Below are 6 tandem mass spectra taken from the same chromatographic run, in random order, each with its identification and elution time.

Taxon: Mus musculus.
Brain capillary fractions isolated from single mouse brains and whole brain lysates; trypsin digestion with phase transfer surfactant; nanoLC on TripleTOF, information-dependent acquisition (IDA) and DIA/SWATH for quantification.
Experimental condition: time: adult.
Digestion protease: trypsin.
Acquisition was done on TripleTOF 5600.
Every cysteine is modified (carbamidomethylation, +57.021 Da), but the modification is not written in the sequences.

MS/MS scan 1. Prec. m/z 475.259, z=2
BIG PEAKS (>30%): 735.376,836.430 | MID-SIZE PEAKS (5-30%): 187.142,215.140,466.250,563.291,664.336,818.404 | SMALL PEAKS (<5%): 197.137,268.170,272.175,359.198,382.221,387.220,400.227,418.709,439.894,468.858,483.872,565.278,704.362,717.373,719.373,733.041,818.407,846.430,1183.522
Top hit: ITATYQPR
Confidence in the match: very high
Peaks accounted for:
735.376: y6
836.430: y7
664.336: y5
563.291: y4
466.250: parent-H2O++
215.140: b2
187.142: a2
818.407: y7-H2O
268.170: b3-H2O
272.175: y2
717.373: y6-H2O
418.709: y7++
400.227: y3
382.221: y3-H2O
387.220: b4
tR = 21.4 min

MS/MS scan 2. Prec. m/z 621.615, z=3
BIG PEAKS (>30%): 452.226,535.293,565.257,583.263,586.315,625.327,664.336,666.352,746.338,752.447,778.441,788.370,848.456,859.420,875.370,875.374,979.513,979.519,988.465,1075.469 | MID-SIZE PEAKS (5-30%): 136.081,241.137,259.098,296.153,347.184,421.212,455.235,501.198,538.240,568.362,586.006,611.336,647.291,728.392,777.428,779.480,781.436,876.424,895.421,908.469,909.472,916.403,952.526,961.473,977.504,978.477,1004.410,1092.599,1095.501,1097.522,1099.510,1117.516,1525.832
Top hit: HVQSMYEEAYSDYLK
Confidence in the match: very high
Peaks accounted for:
583.263: b5
859.420: y7
788.370: y6
746.338: b6
988.465: y8
452.226: b4
625.327: y5
1075.469: b9
875.370: b7
565.257: b5-H2O
421.212: y7-H2O++
1099.510: y9-H2O
1117.516: y9
347.184: b3-H2O
1004.410: b8
tR = 44.9 min

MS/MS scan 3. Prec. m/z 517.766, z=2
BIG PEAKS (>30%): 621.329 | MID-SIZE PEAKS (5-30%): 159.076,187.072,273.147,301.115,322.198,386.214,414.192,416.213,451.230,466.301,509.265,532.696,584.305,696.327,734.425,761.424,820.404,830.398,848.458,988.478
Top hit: GENLGLEFR
Confidence in the match: very high
Peaks accounted for:
621.329: y5
848.458: y7
301.115: b3
734.425: y6
584.305: b6
451.230: y3
416.213: y7-NH3++
159.076: a2
187.072: b2
414.192: b4
696.327: b7-NH3
tR = 41.1 min

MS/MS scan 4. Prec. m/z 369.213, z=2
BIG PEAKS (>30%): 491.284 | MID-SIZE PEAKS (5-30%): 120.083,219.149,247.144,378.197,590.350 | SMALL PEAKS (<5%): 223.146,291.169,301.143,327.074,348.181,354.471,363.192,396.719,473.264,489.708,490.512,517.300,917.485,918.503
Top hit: FVLSSGK
Confidence in the match: very high
Peaks accounted for:
491.284: y5
219.149: a2
247.144: b2
378.197: y4
590.350: y6
120.083: imm(F)
291.169: y3
473.264: y5-H2O
tR = 24.7 min

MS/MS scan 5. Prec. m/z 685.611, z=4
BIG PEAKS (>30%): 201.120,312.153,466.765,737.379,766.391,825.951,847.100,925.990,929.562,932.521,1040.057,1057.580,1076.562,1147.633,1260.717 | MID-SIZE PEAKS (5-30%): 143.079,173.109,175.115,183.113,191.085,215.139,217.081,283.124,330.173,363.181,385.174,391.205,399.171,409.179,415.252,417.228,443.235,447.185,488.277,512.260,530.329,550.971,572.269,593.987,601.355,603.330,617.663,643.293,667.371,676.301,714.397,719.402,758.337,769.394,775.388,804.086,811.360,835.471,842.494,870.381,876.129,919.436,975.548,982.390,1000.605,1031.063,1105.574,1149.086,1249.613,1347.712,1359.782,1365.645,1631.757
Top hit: ISEISMEVAEPGHVLAGSPPAHLIER
Confidence in the match: very high
Peaks accounted for:
825.951: y16++
925.990: y18++
1260.717: y12
466.765: y8++
932.521: y8
737.379: b22+++
766.391: y22+++
201.120: b2
1147.633: y11
1040.057: y20++
312.153: b3-H2O
847.100: y24+++
530.329: y4
835.471: y7
593.987: y17+++
391.205: int(PGHV)
975.548: y19++
617.663: y18+++
1149.086: y22++
804.086: y23+++
447.185: int(SMEV)
550.971: y16+++
1359.782: y13
1105.574: y21++
183.113: b2-H2O
217.081: int(SE)
876.129: y25+++
1031.063: y20-H2O++
tR = 51.9 min

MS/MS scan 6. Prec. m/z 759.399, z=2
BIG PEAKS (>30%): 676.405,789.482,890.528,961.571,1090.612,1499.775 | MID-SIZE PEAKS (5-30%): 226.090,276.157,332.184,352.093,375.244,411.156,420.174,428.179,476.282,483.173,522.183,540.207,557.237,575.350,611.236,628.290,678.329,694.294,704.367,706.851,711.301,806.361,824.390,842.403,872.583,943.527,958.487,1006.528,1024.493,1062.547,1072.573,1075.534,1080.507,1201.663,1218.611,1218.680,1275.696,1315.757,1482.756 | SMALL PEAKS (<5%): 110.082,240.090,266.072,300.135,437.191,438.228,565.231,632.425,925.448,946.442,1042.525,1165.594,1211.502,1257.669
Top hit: AGNGQEATITVTVTR
Confidence in the match: very high
Peaks accounted for:
1090.612: y10
961.571: y9
890.528: y8
789.482: y7
676.405: y6
575.350: y5
1218.680: y11
411.156: b5-NH3
476.282: y4
842.403: b9
1275.696: y12
711.301: b8-H2O
557.237: b6
611.236: b7-NH3
824.390: b9-H2O
540.207: b6-NH3
1024.493: b11-H2O
1201.663: y11-NH3
300.135: b4
925.448: b10-H2O
1042.525: b11
1257.669: y12-H2O
tR = 33.4 min